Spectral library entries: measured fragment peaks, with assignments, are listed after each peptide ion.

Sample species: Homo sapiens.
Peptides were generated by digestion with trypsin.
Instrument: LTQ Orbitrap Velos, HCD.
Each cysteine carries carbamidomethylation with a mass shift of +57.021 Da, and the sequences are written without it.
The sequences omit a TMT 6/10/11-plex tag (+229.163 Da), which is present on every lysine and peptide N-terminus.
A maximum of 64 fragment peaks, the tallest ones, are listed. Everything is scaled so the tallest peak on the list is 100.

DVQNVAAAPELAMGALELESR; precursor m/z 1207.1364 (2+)
m=110.071;h=6 m=115.087;h=5 m=138.055;h=8 m=155.082;h=7 m=158.092;h=5 [y1-NH3+]
m=159.092;h=17 m=175.119;h=21 [y1+] m=199.108;h=7 [PE-CO internal] m=215.139;h=5 [EL-CO internal] m=227.103;h=24 [PE internal]
m=230.170;h=48 [whole tag] m=242.150;h=5 [VAA internal] m=243.134;h=9 [EL internal] m=245.124;h=9 [y2-NH3+] m=258.091;h=5
m=260.107;h=5 [AMG internal] m=262.151;h=24 [y2+] m=273.212;h=14 m=298.140;h=6 [APE internal] m=329.128;h=7
m=331.144;h=5 [AMGA internal] m=340.187;h=20 [PEL internal] m=345.197;h=89 [b1+] m=371.192;h=5 [GALE internal] m=376.276;h=10
m=383.229;h=5 m=393.221;h=6 m=411.224;h=16 [APEL internal] m=416.271;h=29 [a2+] m=429.089;h=6
m=444.266;h=35 [b2+] m=444.644;h=7 m=444.747;h=87 m=445.120;h=100 m=445.237;h=8
m=445.307;h=21 m=445.442;h=6 m=466.266;h=6 m=481.817;h=24 m=482.262;h=7
m=504.278;h=17 [y4+] m=544.329;h=11 [a3+] m=572.324;h=48 [b3+] m=633.320;h=4 [y5+] m=641.346;h=5
m=658.372;h=19 [a4+] m=670.321;h=7 m=686.367;h=70 [b4+] m=757.441;h=20 [a5+] m=785.435;h=33 [b5+]
m=856.472;h=33 [b6+] m=874.462;h=7 [y8+] m=927.509;h=23 [b7+] m=998.548;h=12 [b8+] m=1005.500;h=5 [y9+]
m=1076.541;h=10 [y10+] m=1189.624;h=11 [y11+] m=1415.719;h=23 [y13+] m=1486.755;h=13 [y14+] m=1557.792;h=12 [y15+]
m=1628.829;h=12 [y16+] m=1727.893;h=5 [y17+] m=1762.953;h=5 m=1927.535;h=7
ID confidence: confident, 99%

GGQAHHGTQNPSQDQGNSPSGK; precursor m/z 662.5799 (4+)
m=101.071;h=3 [immonium Q] m=110.071;h=9 [immonium H] m=157.097;h=3 m=185.092;h=2 m=195.088;h=1
m=230.170;h=6 [whole tag] m=244.093;h=2 m=309.194;h=4 [y4++] m=376.275;h=3 [y1+] m=395.219;h=2
m=409.217;h=4 [b6++] m=428.177;h=2 [PSQD internal] m=433.297;h=8 [y2+] m=437.727;h=3 [b7++] m=444.241;h=3
m=444.257;h=5 m=444.274;h=1 [a3+] m=444.507;h=6 m=444.577;h=100 m=444.795;h=4
m=445.297;h=37 m=472.271;h=4 [b3+] m=474.253;h=1 m=479.246;h=3 [b8-H2O++] m=488.251;h=3 [b8++]
m=515.313;h=2 [a4+] m=520.329;h=15 [y3+] m=530.313;h=1 m=538.236;h=2 m=538.283;h=1
m=543.276;h=2 [b9-H2O++] m=543.308;h=7 [b4+] m=552.281;h=4 [b9++] m=586.791;h=1 m=595.304;h=2
m=600.297;h=2 [b10-H2O++] m=609.302;h=13 [b10++] m=617.382;h=15 [y4+] m=652.373;h=5 [a5+] m=657.828;h=1 [b11++]
m=680.367;h=12 [b5+] m=692.339;h=2 [b12-H2O++] m=704.414;h=3 [y5+] m=817.426;h=3 [b6+] m=822.886;h=1 [b14++]
m=858.449;h=1 [y7-NH3+] m=1217.595;h=1 [b10+]
ID confidence: confident, 99%

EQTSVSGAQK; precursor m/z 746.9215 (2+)
m=101.071;h=7 [immonium Q] m=110.071;h=10 m=173.150;h=6 m=175.119;h=7 m=175.156;h=5
m=176.160;h=6 m=186.153;h=4 m=188.160;h=10 m=212.103;h=3 m=216.098;h=3 [SGA internal]
m=229.167;h=3 m=230.170;h=100 [whole tag] m=248.181;h=3 m=290.146;h=3 m=331.218;h=16 [a1+]
m=333.188;h=12 m=345.197;h=5 m=359.213;h=30 [b1+] m=376.239;h=4 m=376.276;h=31 [y1+]
m=429.089;h=5 m=444.509;h=7 m=444.590;h=9 m=444.741;h=4 m=444.762;h=10
m=444.818;h=13 m=444.926;h=9 m=445.120;h=81 m=445.251;h=4 m=445.262;h=22
m=445.298;h=8 m=445.790;h=6 m=447.313;h=9 m=459.276;h=9 [a2+] m=487.271;h=22 [b2+]
m=487.308;h=5 [y2-NH3+] m=504.334;h=12 [y2+] m=544.293;h=3 m=560.324;h=7 [a3+] m=561.356;h=8
m=575.372;h=6 [y3+] m=588.319;h=15 [b3+] m=632.393;h=11 [y4+] m=647.356;h=10 [a4+] m=657.340;h=6 [b4-H2O+]
m=675.351;h=23 [b4+] m=703.346;h=4 m=719.425;h=18 [y5+] m=756.407;h=5 [b5-H2O+] m=774.419;h=11 [b5+]
m=818.494;h=6 [y6+] m=861.452;h=8 [b6+] m=905.525;h=8 [y7+] m=918.472;h=11 [b7+] m=961.516;h=5 [a8+]
m=989.509;h=6 [b8+] m=1006.572;h=4 [y8+] m=1117.565;h=3 [b9+] m=1134.633;h=3 [y9+] m=1263.672;h=3
m=1334.710;h=4 m=1335.711;h=9 m=1336.712;h=9 m=1338.718;h=8
ID confidence: confident, 99%

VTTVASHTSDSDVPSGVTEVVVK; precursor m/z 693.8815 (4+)
m=102.055;h=6 [immonium E] m=110.071;h=51 [immonium H] m=157.097;h=6 [GV internal] m=167.082;h=7 [PS-H2O internal] m=171.149;h=6
m=176.160;h=7 m=185.092;h=9 [PS internal] m=201.123;h=7 [TV internal] m=203.103;h=10 [TT internal] m=224.103;h=17 [PSG-H2O internal]
m=230.170;h=55 [whole tag] m=231.098;h=14 [TE internal] m=242.114;h=13 [PSG internal] m=313.187;h=13 m=329.239;h=7 [b1+]
m=341.182;h=6 [VPSG internal] m=345.197;h=11 m=376.276;h=70 [y1+] m=424.219;h=7 m=445.120;h=22
m=449.272;h=6 m=454.263;h=8 [b7-H2O++] m=460.260;h=17 m=463.269;h=13 [b7++] m=475.344;h=68 [y2+]
m=490.791;h=5 m=504.787;h=5 [b8-H2O++] m=505.318;h=6 m=508.260;h=6 m=513.792;h=18 [b8++]
m=531.334;h=9 [b3+] m=548.303;h=5 [b9-H2O++] m=557.309;h=5 [b9++] m=573.345;h=11 m=574.413;h=52 [y3+]
m=614.822;h=19 [b10++] m=628.310;h=18 m=630.402;h=10 [b4+] m=649.333;h=6 [b11-H2O++] m=652.387;h=12
m=658.338;h=8 [b11++] m=673.481;h=19 [y4+] m=697.841;h=5 m=701.440;h=23 [b5+] m=706.846;h=31 [b12-H2O++]
m=715.852;h=100 [b12++] m=736.408;h=11 m=750.388;h=6 m=751.389;h=16 m=756.381;h=5 [b13-H2O++]
m=765.385;h=26 [b13++] m=765.887;h=29 [b13++ iso1] m=770.461;h=8 [b6-H2O+] m=788.471;h=32 [b6+] m=802.523;h=5 [y5+]
m=815.450;h=8 m=883.475;h=6 m=925.531;h=7 [b7+] m=1012.520;h=5 m=1228.639;h=5 [b10+]
m=1229.640;h=6 [b10+ iso1] m=1230.657;h=26 m=1430.694;h=5 [b12+] m=1431.701;h=6 [b12+ iso1]
ID confidence: confident, 99%